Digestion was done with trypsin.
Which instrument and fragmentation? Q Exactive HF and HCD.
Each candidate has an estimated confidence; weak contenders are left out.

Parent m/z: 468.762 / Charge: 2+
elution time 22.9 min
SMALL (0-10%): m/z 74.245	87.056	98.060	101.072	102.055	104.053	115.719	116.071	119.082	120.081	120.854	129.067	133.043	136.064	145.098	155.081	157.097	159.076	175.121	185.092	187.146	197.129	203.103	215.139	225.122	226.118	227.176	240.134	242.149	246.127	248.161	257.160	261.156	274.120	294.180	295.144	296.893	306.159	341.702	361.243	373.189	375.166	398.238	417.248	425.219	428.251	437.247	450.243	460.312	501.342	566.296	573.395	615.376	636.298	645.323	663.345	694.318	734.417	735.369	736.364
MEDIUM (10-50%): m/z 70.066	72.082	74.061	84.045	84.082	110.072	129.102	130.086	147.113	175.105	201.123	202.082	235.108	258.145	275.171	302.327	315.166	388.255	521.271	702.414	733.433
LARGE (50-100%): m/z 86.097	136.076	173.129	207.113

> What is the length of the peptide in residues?
Its length is 8 residues.

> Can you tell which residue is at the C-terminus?
Lysine [K].

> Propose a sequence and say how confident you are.
AYSNILQK (confidence 0.99)

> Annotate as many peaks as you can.
y1 147.11 | y2 275.17 | y3 388.26 | y4 501.34 | y5 615.38 | y6 702.41 | b2 235.11 | y1-18 129.10 | y1-17 130.09 | y2-18 257.16 | y2-17 258.15 | b6-17 645.32 | a2 207.11 | int. SN 202.08 | int. IL 227.18 | int. LQ 242.15 | int. SNI 315.17 | int. SNIL 428.25 | imm Q-17 84.05 | imm K-17 84.08 | imm L/I 86.10 | imm N 87.06 | imm Q 101.07 | imm Y 136.08

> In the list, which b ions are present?
b2.